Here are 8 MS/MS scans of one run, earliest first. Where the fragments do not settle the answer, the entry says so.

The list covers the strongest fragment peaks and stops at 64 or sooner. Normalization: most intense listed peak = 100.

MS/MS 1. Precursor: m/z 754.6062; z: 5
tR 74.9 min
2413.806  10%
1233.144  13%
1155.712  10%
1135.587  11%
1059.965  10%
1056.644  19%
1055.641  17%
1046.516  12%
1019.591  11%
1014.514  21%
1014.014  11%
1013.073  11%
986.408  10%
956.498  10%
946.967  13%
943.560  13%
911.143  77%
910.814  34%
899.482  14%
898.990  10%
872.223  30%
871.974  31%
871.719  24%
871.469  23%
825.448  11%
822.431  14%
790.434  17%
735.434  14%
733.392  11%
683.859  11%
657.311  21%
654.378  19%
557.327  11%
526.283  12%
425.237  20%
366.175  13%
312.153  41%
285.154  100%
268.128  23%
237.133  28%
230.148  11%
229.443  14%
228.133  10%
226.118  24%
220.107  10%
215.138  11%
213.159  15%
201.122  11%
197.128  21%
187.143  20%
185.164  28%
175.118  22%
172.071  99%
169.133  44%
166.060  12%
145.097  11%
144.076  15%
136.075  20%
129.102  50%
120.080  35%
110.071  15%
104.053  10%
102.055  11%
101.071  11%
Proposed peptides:
  NGLPVDITKVPPAPVNKDDFALVQRPGPGLSQEAAR selected as M+2 (confidence 75%)
  NGLPVDITKVPPAPVN[Deamidated]KDDFALVQRPGPGLSQEAAR selected as M+1 (confidence 10%)
Either deamidation, or the instrument picked a heavier isotope.
Interpreted peaks, assuming the first:
* 101.071 = immonium Q
* 102.055 = immonium E
* 120.080 = immonium F
* 144.076 = a2
* 172.071 = b2
* 175.118 = y1
* 268.128 = b3-17
* 285.154 = b3
* 312.153 = int(PVD)
* 425.237 = int(LPVD)
* 526.283 = int(PVDIT)
* 654.378 = int(PVDITK)
* 683.859 = y13^2
* 733.392 = y14^2
* 822.431 = y23^3
* 825.448 = y16^2
* 898.990 = y17^2
* 899.482 = y17^2 iso1
* 910.814 = y26^3
* 911.143 = y26^3 iso1
* 956.498 = y18^2
* 1014.014 = y19^2
* 1014.514 = y19^2 iso1
* 1019.591 = b10-18
* 1233.144 = y23^2

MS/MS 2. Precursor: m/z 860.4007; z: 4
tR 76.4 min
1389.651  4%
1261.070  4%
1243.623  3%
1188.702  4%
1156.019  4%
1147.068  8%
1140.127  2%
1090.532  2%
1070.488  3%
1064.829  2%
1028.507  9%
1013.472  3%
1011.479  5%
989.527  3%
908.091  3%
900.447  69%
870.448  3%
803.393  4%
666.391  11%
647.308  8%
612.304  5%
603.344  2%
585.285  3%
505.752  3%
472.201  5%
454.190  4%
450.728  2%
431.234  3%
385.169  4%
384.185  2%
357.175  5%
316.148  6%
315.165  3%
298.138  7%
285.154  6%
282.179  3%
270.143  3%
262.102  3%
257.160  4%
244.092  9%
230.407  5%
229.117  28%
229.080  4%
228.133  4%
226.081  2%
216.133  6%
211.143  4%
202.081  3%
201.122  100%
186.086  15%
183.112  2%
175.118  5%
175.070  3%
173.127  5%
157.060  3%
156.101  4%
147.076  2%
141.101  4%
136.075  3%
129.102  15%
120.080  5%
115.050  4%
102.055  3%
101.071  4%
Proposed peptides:
  DISSSLNSLADSNAREFEEESKQPGVSEQQR selected as M+1 (confidence 60%)
  DISSSLN[Deamidated]SLADSNAREFEEESKQPGVSEQQR (confidence 20%)
  something unlisted (confidence 20%)
Interpreted peaks, assuming the first:
* 101.071 = immonium Q
* 102.055 = immonium E
* 120.080 = immonium F
* 147.076 = int(SS-28)
* 157.060 = int(SS-18)
* 175.070 = int(SS)
* 175.118 = y1
* 186.086 = int(NA)
* 201.122 = a2
* 202.081 = int(NS)
* 216.133 = int(SK)
* 228.133 = int(LN)
* 229.117 = b2
* 244.092 = int(SSS-18)
* 257.160 = int(KQ)
* 262.102 = int(SSS)
* 298.138 = b3-18
* 315.165 = int(SLN)
* 316.148 = b3
* 385.169 = b4-18
* 431.234 = y3
* 450.728 = y8^2
* 472.201 = b5-18
* 505.752 = y9-18^2
* 585.285 = b6-18
* 647.308 = y5
* 803.393 = y7
* 900.447 = y8
* 1011.479 = y9-17
* 1028.507 = y9
* 1070.488 = y29^3
* 1243.623 = y11
* 1261.070 = y22^2

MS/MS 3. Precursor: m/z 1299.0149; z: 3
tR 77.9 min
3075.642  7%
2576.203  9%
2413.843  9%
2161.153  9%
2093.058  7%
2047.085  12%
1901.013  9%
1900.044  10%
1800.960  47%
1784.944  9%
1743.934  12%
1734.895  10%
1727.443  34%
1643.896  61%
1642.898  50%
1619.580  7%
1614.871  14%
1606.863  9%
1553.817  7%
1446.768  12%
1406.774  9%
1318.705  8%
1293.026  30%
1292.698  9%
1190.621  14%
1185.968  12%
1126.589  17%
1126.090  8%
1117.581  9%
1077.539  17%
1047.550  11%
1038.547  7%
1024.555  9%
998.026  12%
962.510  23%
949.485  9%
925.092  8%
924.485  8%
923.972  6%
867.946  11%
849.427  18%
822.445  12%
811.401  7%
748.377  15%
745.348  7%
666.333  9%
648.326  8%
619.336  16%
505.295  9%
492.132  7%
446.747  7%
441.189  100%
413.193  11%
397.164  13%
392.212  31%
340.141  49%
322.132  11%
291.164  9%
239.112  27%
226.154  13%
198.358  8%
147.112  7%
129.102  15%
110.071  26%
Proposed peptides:
  AMHTPKPSVGEEKDIIIFVGTPVQKLDLTENLTGSK selected as M+2 (confidence 70%)
  AMHTPKPSVGEEKDIIIFVGTPVQ[Deamidated]KLDLTENLTGSK selected as M+1 (confidence 30%)
Either deamidation, or the instrument picked a heavier isotope.
Interpreted peaks, assuming the first:
* 110.071 = immonium H
* 129.102 = y1-18
* 147.112 = y1
* 226.154 = int(PK)
* 239.112 = int(HT)
* 291.164 = y3
* 322.132 = b3-18
* 340.141 = b3
* 392.212 = y4
* 413.193 = a4
* 441.189 = b4
* 505.295 = y5
* 619.336 = y6
* 648.326 = b6-18
* 666.333 = b6
* 745.348 = b14-18^2
* 748.377 = y7
* 849.427 = y8
* 949.485 = b9
* 962.510 = y9
* 1038.547 = b19-17^2
* 1077.539 = y10
* 1126.090 = b21^2
* 1126.589 = b21^2 iso1
* 1190.621 = y11
* 1318.705 = y12
* 1446.768 = y13
* 1642.898 = y15
* 1643.896 = y15 iso1
* 1743.934 = y16
* 1800.960 = y17
* 1900.044 = y18
* 2047.085 = y19

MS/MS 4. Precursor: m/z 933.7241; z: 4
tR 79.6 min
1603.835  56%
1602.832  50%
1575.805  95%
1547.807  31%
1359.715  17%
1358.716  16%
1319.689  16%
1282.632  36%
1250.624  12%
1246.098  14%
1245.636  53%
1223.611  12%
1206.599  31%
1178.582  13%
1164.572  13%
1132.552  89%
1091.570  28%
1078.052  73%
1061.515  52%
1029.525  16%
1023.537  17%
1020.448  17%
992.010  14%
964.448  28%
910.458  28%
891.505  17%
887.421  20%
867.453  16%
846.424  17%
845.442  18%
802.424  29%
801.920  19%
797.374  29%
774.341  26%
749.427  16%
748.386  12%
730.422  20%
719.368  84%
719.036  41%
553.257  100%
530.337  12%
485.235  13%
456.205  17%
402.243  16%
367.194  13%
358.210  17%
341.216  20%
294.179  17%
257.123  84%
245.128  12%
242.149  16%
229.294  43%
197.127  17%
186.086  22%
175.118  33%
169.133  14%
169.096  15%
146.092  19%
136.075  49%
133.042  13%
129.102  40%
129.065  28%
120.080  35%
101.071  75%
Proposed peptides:
  AGQLDAEAAGLREPPVPPATADPFLLAESDEAKVQR selected as M+2 (confidence 90%)
Calculated mass: 3728.9010 Da; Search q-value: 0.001
Interpreted peaks:
* 101.071 = a2
* 120.080 = immonium F
* 129.065 = b2
* 169.096 = int(PA)
* 169.133 = int(PV-28)
* 175.118 = y1
* 186.086 = int(GQ)
* 197.127 = int(PV)
* 242.149 = int(QL)
* 245.128 = int(PF)
* 257.123 = b3
* 294.179 = int(PPV)
* 358.210 = int(PFL)
* 367.194 = int(PPAT)
* 402.243 = y3
* 456.205 = int(PATAD)
* 485.235 = b5
* 530.337 = y4
* 553.257 = int(PPATAD)
* 719.036 = y20^3
* 719.368 = y20^3 iso1
* 730.422 = y6
* 801.920 = y14^2
* 802.424 = y14^2 iso1
* 845.442 = y7
* 1029.525 = y19^2
* 1061.515 = y9
* 1078.052 = y20^2
* 1132.552 = y10
* 1245.636 = y11
* 1282.632 = b13
* 1358.716 = y12
* 1359.715 = y12 iso1
* 1547.807 = a16
* 1575.805 = b16
* 1602.832 = y14
* 1603.835 = y14 iso1

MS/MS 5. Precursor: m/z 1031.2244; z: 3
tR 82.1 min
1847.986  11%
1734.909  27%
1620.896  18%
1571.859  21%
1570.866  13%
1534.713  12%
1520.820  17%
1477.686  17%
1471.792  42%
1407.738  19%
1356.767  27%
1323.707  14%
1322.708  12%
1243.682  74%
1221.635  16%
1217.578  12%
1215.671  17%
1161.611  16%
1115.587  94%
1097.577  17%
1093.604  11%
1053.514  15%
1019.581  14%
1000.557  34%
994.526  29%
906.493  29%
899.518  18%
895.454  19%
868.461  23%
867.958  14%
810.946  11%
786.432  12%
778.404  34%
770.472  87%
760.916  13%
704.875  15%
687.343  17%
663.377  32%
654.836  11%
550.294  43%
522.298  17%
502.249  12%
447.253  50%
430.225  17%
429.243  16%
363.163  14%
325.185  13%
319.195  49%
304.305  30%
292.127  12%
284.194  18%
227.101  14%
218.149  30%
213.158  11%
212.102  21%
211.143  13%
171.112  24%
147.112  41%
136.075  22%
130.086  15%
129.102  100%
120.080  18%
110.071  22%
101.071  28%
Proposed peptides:
  VAIEHLDKISDSVLVDIKDTEPLIQTAK selected as M+1 (confidence 85%)
  something unlisted (confidence 15%)
Calculated mass: 3089.6860 Da
Interpreted peaks:
* 101.071 = immonium Q
* 110.071 = immonium H
* 129.102 = y1-18
* 130.086 = y1-17
* 147.112 = y1
* 171.112 = b2
* 211.143 = int(PL)
* 213.158 = int(VL)
* 218.149 = y2
* 227.101 = int(EP)
* 284.194 = b3
* 319.195 = y3
* 429.243 = y4-18
* 430.225 = y4-17
* 447.253 = y4
* 522.298 = a5
* 550.294 = b5
* 654.836 = b12^2
* 663.377 = b6
* 760.916 = b14^2
* 770.472 = y7
* 778.404 = b7
* 867.958 = b16^2
* 868.461 = b16^2 iso1
* 899.518 = y8
* 906.493 = b8
* 1000.557 = y9
* 1019.581 = b9
* 1097.577 = y10-18
* 1115.587 = y10
* 1221.635 = b11
* 1243.682 = y11
* 1322.708 = b24^2
* 1356.767 = y12
* 1407.738 = b13
* 1471.792 = y13
* 1520.820 = b14
* 1570.866 = y14
* 1571.859 = y14 iso1
* 1734.909 = b16
* 1847.986 = b17

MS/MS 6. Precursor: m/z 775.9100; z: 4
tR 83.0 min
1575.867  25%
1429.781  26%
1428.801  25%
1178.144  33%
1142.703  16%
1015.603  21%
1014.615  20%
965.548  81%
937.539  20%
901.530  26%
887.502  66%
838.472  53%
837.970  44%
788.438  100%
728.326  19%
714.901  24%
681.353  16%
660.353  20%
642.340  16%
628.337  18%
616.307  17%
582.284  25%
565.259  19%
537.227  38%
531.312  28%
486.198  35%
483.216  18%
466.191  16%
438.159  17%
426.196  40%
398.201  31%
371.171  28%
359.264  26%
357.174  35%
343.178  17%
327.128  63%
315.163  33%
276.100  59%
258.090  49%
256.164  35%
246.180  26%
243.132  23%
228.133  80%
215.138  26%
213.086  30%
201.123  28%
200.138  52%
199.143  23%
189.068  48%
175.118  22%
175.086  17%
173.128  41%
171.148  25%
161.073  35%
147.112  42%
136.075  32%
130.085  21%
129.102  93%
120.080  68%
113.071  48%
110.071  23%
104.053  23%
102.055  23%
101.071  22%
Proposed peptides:
  GMSLNLEPDNVGVVVFGNDKLIKEGDIVK selected as M+1 (confidence 80%)
  GMSLNLEPDN[Deamidated]VGVVVFGNDKLIKEGDIVK (confidence 5%)
  something unlisted (confidence 15%)
Either deamidation, or the instrument picked a heavier isotope.
Interpreted peaks, assuming the first:
* 102.055 = immonium E
* 104.053 = immonium M
* 120.080 = immonium F
* 129.102 = y1-18
* 130.085 = y1-17
* 147.112 = y1
* 161.073 = a2
* 171.148 = int(VV-28)
* 173.128 = int(SL-28)
* 189.068 = b2
* 199.143 = int(VV)
* 200.138 = int(LN-28)
* 201.123 = int(SL)
* 213.086 = int(PD)
* 215.138 = int(LE-28)
* 228.133 = int(LN)
* 243.132 = int(LE)
* 246.180 = y2
* 256.164 = int(VGV)
* 258.090 = b3-18
* 276.100 = b3
* 315.163 = int(SLN)
* 327.128 = int(PDN)
* 357.174 = int(NLE)
* 359.264 = y3
* 371.171 = b4-18
* 426.196 = int(PDNV)
* 483.216 = int(PDNVG)
* 486.198 = b5-17
* 531.312 = y5
* 582.284 = int(PDNVGV)
* 616.307 = b6
* 642.340 = y6-18
* 660.353 = y6
* 714.901 = y13^2
* 728.326 = b7-17
* 837.970 = y15^2
* 838.472 = y15^2 iso1
* 887.502 = y16^2
* 901.530 = y8
* 965.548 = y18^2
* 1014.615 = y9
* 1015.603 = y9 iso1
* 1142.703 = y10
* 1178.144 = y22^2
* 1428.801 = y13
* 1575.867 = y14

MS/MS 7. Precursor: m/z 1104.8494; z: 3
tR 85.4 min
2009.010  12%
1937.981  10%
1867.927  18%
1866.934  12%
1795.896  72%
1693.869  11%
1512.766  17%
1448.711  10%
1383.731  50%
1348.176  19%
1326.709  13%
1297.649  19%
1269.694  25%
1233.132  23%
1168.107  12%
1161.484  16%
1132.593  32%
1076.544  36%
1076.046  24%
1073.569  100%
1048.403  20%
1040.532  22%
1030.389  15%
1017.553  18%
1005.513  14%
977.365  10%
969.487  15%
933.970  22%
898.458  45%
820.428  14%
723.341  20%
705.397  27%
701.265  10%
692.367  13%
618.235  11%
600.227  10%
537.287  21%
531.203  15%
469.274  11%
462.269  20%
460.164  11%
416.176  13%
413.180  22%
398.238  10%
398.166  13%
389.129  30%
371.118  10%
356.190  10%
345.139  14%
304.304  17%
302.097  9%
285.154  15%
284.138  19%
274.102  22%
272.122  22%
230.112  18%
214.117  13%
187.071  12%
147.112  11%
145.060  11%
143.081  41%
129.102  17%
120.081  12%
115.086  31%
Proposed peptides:
  AASGEDSTEEALAAAAAPWEGGPVPGVDRSPFAK selected as M+1 (confidence 40%)
  something unlisted (confidence 60%)
Interpreted peaks:
* 115.086 = a2
* 120.081 = immonium F
* 129.102 = y1-18
* 143.081 = b2
* 145.060 = int(SG)
* 147.112 = y1
* 187.071 = int(GE)
* 214.117 = int(AAA)
* 230.112 = b3
* 272.122 = int(GVD)
* 274.102 = int(SGE)
* 284.138 = int(PW)
* 285.154 = int(AAAA)
* 302.097 = int(GED)
* 345.139 = int(ASGE)
* 389.129 = int(SGED)
* 398.166 = b5-18
* 413.180 = int(PWE)
* 416.176 = b5
* 462.269 = y4
* 531.203 = b6
* 537.287 = y10^2
* 600.227 = b7-18
* 618.235 = b7
* 692.367 = y14^2
* 701.265 = b8-18
* 705.397 = y6
* 820.428 = y7
* 898.458 = y17^2
* 933.970 = y18^2
* 969.487 = y19^2
* 977.365 = b10
* 1030.389 = b11-18
* 1040.532 = y21^2
* 1048.403 = b11
* 1073.569 = y10
* 1076.046 = y22^2
* 1076.544 = y22^2 iso1
* 1132.593 = y23^2
* 1161.484 = b12
* 1168.107 = y24^2
* 1269.694 = y12
* 1326.709 = y13
* 1383.731 = y14
* 1448.711 = y29^2
* 1512.766 = y15
* 1795.896 = y17
* 1866.934 = y18
* 1867.927 = y18 iso1
* 1937.981 = y19
* 2009.010 = y20

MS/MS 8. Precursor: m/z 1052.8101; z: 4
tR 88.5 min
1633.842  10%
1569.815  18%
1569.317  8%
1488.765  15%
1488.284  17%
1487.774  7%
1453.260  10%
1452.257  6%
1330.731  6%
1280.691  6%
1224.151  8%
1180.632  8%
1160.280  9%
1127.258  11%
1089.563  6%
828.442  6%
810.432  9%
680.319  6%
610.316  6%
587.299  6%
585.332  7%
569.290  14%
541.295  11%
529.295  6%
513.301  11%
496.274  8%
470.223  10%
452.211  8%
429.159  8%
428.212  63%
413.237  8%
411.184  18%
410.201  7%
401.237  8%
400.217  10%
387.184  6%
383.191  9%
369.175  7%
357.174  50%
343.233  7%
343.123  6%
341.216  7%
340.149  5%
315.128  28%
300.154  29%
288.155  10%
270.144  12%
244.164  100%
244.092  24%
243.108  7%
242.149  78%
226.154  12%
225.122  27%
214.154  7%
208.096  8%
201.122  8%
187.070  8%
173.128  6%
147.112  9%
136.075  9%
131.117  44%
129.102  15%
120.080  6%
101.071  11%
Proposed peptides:
  IQDALSTVLQYAEDVLSGKVSADNTVGRFLMSLVNQVPK selected as M+2 (confidence 80%)
  IQDALSTVLQ[Deamidated]YAEDVLSGKVSADNTVGRFLMSLVNQVPK selected as M+1 (confidence 5%)
Either deamidation, or the instrument picked a heavier isotope.
Interpreted peaks, assuming the first:
* 101.071 = immonium Q
* 120.080 = immonium F
* 129.102 = y1-18
* 136.075 = immonium Y
* 147.112 = y1
* 173.128 = int(LS-28)
* 187.070 = int(DA)
* 201.122 = int(LS)
* 214.154 = a2
* 225.122 = b2-17
* 226.154 = y2-18
* 242.149 = b2
* 243.108 = int(NQ)
* 244.092 = int(QD)
* 244.164 = y2
* 270.144 = int(STV-18)
* 288.155 = int(STV)
* 300.154 = int(DAL)
* 315.128 = int(QDA)
* 340.149 = b3-17
* 341.216 = int(VLQ)
* 343.233 = y3
* 357.174 = b3
* 387.184 = int(DALS)
* 400.217 = a4
* 401.237 = int(LSTV)
* 410.201 = b4-18
* 411.184 = b4-17
* 428.212 = b4
* 513.301 = a5
* 541.295 = b5
* 585.332 = y5
* 610.316 = b6-18
* 810.432 = b8-18
* 828.442 = b8
* 1180.632 = y22^2
* 1224.151 = y23^2
* 1280.691 = y24^2
* 1452.257 = y27^2
* 1487.774 = y28^2
* 1488.284 = y28^2 iso1
* 1488.765 = y28^2 iso2
* 1569.317 = y29^2
* 1569.815 = y29^2 iso1

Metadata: Organism(s): Homo sapiens. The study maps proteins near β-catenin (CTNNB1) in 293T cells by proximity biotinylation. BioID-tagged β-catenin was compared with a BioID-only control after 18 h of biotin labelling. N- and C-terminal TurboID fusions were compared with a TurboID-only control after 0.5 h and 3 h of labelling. Transfected 293T cells were labelled with biotin, lysed in RIPA buffer, and biotinylated proteins were captured on streptavidin beads and digested on-bead with trypsin. Peptides were run on nano-LC C18 (60 min) with Orbitrap Velos Pro data-dependent CID. The sample: strain: HEK293T; material: cells, streptavidin pull-down of biotinylated proteins; treatment: biotin; dose: 500 µM biotin; time: 3 h biotin labelling; medium: DMEM with 10% fetal bovine serum. The proteins were cleaved with trypsin. The measurements used LTQ Orbitrap Velos as the mass spectrometer and HCD for fragmentation.